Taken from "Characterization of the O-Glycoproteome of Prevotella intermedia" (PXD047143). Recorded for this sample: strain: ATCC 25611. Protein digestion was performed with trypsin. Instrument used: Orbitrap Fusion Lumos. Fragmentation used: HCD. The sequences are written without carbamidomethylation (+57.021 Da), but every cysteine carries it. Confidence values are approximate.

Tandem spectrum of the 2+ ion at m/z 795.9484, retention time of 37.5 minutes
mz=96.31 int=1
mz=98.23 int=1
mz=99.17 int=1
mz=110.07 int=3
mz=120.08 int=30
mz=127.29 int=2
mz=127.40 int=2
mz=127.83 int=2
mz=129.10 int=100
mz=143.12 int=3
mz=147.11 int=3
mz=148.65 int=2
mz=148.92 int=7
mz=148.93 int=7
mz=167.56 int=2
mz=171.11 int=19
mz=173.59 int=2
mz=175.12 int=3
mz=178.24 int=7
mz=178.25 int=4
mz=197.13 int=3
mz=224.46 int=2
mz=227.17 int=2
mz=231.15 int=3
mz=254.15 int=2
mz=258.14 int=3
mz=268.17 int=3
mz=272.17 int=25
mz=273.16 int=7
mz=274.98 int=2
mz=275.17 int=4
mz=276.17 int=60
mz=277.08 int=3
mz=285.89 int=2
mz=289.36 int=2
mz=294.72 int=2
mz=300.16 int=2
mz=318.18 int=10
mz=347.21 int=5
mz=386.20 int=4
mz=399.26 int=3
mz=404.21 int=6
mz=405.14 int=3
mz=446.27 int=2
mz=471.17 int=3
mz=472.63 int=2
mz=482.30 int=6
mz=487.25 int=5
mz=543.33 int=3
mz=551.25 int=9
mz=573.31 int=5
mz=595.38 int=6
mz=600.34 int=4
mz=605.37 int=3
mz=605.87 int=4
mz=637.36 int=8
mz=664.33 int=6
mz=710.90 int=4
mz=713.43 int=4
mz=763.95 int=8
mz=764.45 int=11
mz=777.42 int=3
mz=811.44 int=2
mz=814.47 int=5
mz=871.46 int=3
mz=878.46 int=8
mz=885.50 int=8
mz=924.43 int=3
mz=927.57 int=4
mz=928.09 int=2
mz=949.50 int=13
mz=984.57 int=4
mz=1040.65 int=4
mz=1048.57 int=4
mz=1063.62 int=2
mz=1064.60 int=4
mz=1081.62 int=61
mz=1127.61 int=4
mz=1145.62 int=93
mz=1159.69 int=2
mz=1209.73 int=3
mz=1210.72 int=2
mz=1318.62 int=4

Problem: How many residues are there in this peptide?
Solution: Number of residues: 14.

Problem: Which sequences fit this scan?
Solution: VAFKPVATLLM(ox)EQK
Estimated probability: 99%

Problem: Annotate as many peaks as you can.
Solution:
mz,ion
129.10,y1-H2O
1145.62,y10
1081.62,y10-CH4SO
120.08,imm F
171.11,b2
949.50,y8
764.45,precursor-CH4SO^2+i
318.18,b3
551.25,y4
878.46,y7
637.36,y11^2
763.95,precursor-CH4SO^2
885.50,y8-CH4SO
664.33,y5
482.30,internal PVATL
404.21,y3
595.38,internal PVATLL
573.31,y10^2
487.25,y4-CH4SO
347.21,internal AFK
386.20,y3-H2O
600.34,y5-CH4SO
1048.57,y9
1127.61,y10-H2O
984.57,y9-CH4SO
275.17,y2
1040.65,b10
927.57,b9
710.90,y12^2
605.87,y11-CH4SO^2+i
713.43,b7
143.12,a2
147.11,y1
258.14,y2-NH3
405.14,internal M(ox)EQ
399.26,internal ATLL
605.37,y11-CH4SO^2
777.42,y6
268.17,internal PVA
543.33,b5
446.27,b4